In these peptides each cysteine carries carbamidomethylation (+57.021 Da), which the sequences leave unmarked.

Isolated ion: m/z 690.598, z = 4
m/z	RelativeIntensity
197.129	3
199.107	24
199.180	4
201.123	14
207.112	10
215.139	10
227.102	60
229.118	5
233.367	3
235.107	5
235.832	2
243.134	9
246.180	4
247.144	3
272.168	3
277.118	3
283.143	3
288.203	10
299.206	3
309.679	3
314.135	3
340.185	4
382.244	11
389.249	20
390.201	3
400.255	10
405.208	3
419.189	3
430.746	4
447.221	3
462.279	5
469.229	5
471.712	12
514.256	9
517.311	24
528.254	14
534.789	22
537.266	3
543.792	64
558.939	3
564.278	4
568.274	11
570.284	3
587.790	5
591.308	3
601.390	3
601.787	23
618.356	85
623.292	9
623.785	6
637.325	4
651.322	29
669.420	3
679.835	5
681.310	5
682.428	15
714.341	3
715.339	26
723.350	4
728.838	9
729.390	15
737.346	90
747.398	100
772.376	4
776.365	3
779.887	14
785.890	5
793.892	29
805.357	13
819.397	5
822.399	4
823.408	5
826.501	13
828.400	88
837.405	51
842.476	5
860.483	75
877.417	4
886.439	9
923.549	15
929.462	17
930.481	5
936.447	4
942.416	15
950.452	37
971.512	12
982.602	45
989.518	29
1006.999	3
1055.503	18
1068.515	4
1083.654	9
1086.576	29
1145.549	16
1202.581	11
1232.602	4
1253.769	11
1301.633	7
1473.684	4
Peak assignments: y2 (288.203); y3 (389.249); y4 (517.311); y5 (618.356); y5²⁺ (309.679); y6 (747.398); y7 (860.483); y7²⁺ (430.746); y8 (989.518); y9 (1086.576); y9²⁺ (543.792); b2 (229.118); b7 (805.357); b8 (942.416); b8²⁺ (471.712); b9 (1055.503); b9²⁺ (528.254); b10²⁺ (601.787); b11 (1301.633); b11²⁺ (651.322); b12²⁺ (679.835); b13 (1473.684); b13²⁺ (737.346); b14²⁺ (793.892); b15²⁺ (837.405); b17²⁺ (950.452); b18²⁺ (1006.999); y6-H2O (729.390); y7-H2O (842.476); y8-H2O (971.512); y9-H2O²⁺ (534.789); b13-NH3²⁺ (728.838); b15-H2O²⁺ (828.400); b16-NH3²⁺ (877.417); a2 (201.123); int(TL-H2O) (197.129); int(PE-CO) (199.107); int(TL) (215.139); int(PE) (227.102); int(EI) (243.134); int(FV) (247.144); int(SPE) (314.135); int(PEI) (340.185); int(FVGD) (419.189); int(PEIE) (469.229)
Best candidate: LDTSNHHHIFVGDLSPEIETQTLR (near certain)
Mods: none
Matched intensity: 73%
Bonds covered: 17 of 23
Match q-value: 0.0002
Neutral mass: 2758.363 Da
Order taken from the database: L1-D2, T3-H7, L23-R24
Likely also present: FSSETLFYTER (2+, m/z 690.33): b2 (235.107); y3 (405.208); y4 (568.274); y5 (715.339); y9 (1145.549)

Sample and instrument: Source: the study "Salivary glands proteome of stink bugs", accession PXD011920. Sample conditions: material: salivary glands (mature females); extract: soluble protein, trypsin digest. Proteolysis was carried out with trypsin. MS used: Q Exactive Plus.